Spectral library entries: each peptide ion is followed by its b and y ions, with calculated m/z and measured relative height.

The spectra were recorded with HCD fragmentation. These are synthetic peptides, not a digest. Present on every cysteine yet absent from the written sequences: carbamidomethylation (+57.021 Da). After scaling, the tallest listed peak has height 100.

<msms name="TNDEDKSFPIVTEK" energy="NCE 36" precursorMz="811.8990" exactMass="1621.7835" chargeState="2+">
<peaks>
  <peak m_z="147.113" i="57" label="y1"/>
  <peak m_z="216.098" i="37" label="b2"/>
  <peak m_z="276.155" i="32" label="y2"/>
  <peak m_z="331.125" i="39" label="b3"/>
  <peak m_z="377.203" i="100" label="y3"/>
  <peak m_z="460.167" i="9" label="b4"/>
  <peak m_z="469.199" i="1" label="b8^2"/>
  <peak m_z="476.271" i="46" label="y4"/>
  <peak m_z="517.725" i="6" label="b9^2"/>
  <peak m_z="575.194" i="16" label="b5"/>
  <peak m_z="589.356" i="5" label="y5"/>
  <peak m_z="686.408" i="67" label="y6"/>
  <peak m_z="703.289" i="10" label="b6"/>
  <peak m_z="761.375" i="1" label="y13^2"/>
  <peak m_z="790.321" i="17" label="b7"/>
  <peak m_z="833.477" i="21" label="y7"/>
  <peak m_z="920.509" i="32" label="y8"/>
  <peak m_z="937.390" i="26" label="b8"/>
  <peak m_z="1048.604" i="13" label="y9"/>
  <peak m_z="1147.527" i="11" label="b10"/>
  <peak m_z="1163.631" i="11" label="y10"/>
  <peak m_z="1292.673" i="4" label="y11"/>
  <peak m_z="1407.700" i="4" label="y12"/>
</peaks>
</msms>

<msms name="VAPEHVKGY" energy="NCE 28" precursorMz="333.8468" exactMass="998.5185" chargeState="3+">
<peaks>
  <peak m_z="171.113" i="20" label="b2"/>
  <peak m_z="182.081" i="19" label="y1"/>
  <peak m_z="239.103" i="21" label="y2"/>
  <peak m_z="302.166" i="16" label="y5^2"/>
  <peak m_z="366.687" i="7" label="y6^2"/>
  <peak m_z="367.198" i="33" label="y3"/>
  <peak m_z="415.214" i="100" label="y7^2"/>
  <peak m_z="450.732" i="26" label="y8^2"/>
  <peak m_z="466.266" i="17" label="y4"/>
  <peak m_z="534.267" i="6" label="b5"/>
  <peak m_z="603.325" i="35" label="y5"/>
  <peak m_z="732.367" i="20" label="y6"/>
  <peak m_z="829.420" i="6" label="y7"/>
</peaks>
</msms>

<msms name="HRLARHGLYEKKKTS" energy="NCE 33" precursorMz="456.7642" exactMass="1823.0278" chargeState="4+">
<peaks>
  <peak m_z="106.050" i="67" label="y1"/>
  <peak m_z="207.098" i="14" label="y2"/>
  <peak m_z="296.195" i="32" label="y5^2"/>
  <peak m_z="314.523" i="7" label="b8^3"/>
  <peak m_z="317.698" i="8" label="b5^2"/>
  <peak m_z="335.193" i="18" label="y3"/>
  <peak m_z="414.739" i="31" label="b7^2"/>
  <peak m_z="442.248" i="15" label="y7^2"/>
  <peak m_z="463.287" i="37" label="y4"/>
  <peak m_z="471.281" i="91" label="b8^2"/>
  <peak m_z="497.288" i="19" label="b12^3"/>
  <peak m_z="539.986" i="52" label="b13^3"/>
  <peak m_z="552.812" i="59" label="b9^2"/>
  <peak m_z="573.669" i="30" label="b14^3"/>
  <peak m_z="591.382" i="17" label="y5"/>
  <peak m_z="617.334" i="100" label="b10^2"/>
  <peak m_z="681.381" i="34" label="b11^2"/>
  <peak m_z="720.425" i="8" label="y6"/>
  <peak m_z="745.429" i="40" label="b12^2"/>
  <peak m_z="883.488" i="7" label="y7"/>
</peaks>
</msms>

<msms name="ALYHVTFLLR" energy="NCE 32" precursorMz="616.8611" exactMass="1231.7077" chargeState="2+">
<peaks>
  <peak m_z="175.119" i="15" label="y1"/>
  <peak m_z="185.128" i="14" label="b2"/>
  <peak m_z="288.203" i="4" label="y2"/>
  <peak m_z="348.192" i="3" label="b3"/>
  <peak m_z="401.287" i="4" label="y3"/>
  <peak m_z="443.269" i="100" label="y7^2"/>
  <peak m_z="485.251" i="25" label="b4"/>
  <peak m_z="524.801" i="53" label="y8^2"/>
  <peak m_z="548.355" i="12" label="y4"/>
  <peak m_z="581.343" i="10" label="y9^2"/>
  <peak m_z="584.319" i="12" label="b5"/>
  <peak m_z="649.403" i="82" label="y5"/>
  <peak m_z="685.367" i="3" label="b6"/>
  <peak m_z="748.472" i="83" label="y6"/>
  <peak m_z="832.435" i="2" label="b7"/>
  <peak m_z="885.531" i="41" label="y7"/>
  <peak m_z="945.519" i="2" label="b8"/>
  <peak m_z="1048.594" i="18" label="y8"/>
</peaks>
</msms>

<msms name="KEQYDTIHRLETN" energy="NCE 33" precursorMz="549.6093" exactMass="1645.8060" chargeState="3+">
<peaks>
  <peak m_z="133.061" i="100" label="y1"/>
  <peak m_z="234.108" i="27" label="y2"/>
  <peak m_z="258.145" i="7" label="b2"/>
  <peak m_z="332.650" i="2" label="b5^2"/>
  <peak m_z="363.151" i="2" label="y3"/>
  <peak m_z="383.174" i="3" label="b6^2"/>
  <peak m_z="385.201" i="33" label="y6^2"/>
  <peak m_z="386.203" i="9" label="b3"/>
  <peak m_z="441.743" i="4" label="y7^2"/>
  <peak m_z="476.235" i="1" label="y4"/>
  <peak m_z="492.267" i="8" label="y8^2"/>
  <peak m_z="549.267" i="4" label="b4"/>
  <peak m_z="549.781" i="5" label="y9^2"/>
  <peak m_z="586.296" i="7" label="b9^2"/>
  <peak m_z="631.312" i="4" label="y10^2"/>
  <peak m_z="632.336" i="16" label="y5"/>
  <peak m_z="642.838" i="2" label="b10^2"/>
  <peak m_z="664.294" i="12" label="b5"/>
  <peak m_z="695.341" i="4" label="y11^2"/>
  <peak m_z="707.360" i="13" label="b11^2"/>
  <peak m_z="757.884" i="7" label="b12^2"/>
  <peak m_z="759.863" i="8" label="y12^2"/>
  <peak m_z="765.341" i="13" label="b6"/>
  <peak m_z="769.395" i="33" label="y6"/>
  <peak m_z="878.425" i="3" label="b7"/>
  <peak m_z="882.479" i="3" label="y7"/>
  <peak m_z="983.527" i="3" label="y8"/>
  <peak m_z="1098.554" i="2" label="y9"/>
</peaks>
</msms>